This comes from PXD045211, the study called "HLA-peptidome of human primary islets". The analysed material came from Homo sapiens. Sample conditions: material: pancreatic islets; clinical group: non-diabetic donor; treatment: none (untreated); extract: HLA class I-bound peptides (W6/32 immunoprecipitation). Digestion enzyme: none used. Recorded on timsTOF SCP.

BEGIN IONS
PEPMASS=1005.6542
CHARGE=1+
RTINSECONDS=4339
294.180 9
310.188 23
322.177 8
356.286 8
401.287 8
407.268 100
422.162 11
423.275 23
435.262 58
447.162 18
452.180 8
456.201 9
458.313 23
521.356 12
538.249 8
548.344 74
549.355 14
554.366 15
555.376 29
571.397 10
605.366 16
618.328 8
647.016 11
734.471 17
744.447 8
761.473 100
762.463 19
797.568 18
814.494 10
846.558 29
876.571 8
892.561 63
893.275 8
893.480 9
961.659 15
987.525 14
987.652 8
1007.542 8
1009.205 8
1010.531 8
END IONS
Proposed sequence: (pyro)-QPLLLGRII
Confidence: high
Next best: none close
Modified residues: cyclisation to pyroglutamate on the N-terminus
Calculated monoisotopic mass: 1004.6383 Da
Matched intensity: 55%
Cleavages seen: 6 of 8
Protein: Cystic fibrosis transmembrane conductance regulator (CFTR, P13569)
Position in protein: 98-106
Protein's organism: Homo sapiens
Stretches of unproven order: Q1-P2
Identified fragments: 294.180 [a3], 322.177 [b3], 401.287 [y3], 407.268 [a4], 435.262 [b4], 458.313 [y4], 548.344 [b5], 549.355 [b5 isotope], 554.366 [y5-NH3], 571.397 [y5], 605.366 [b6], 744.447 [b7-NH3], 761.473 [b7], 797.568 [y7], 987.652 [p-H2O]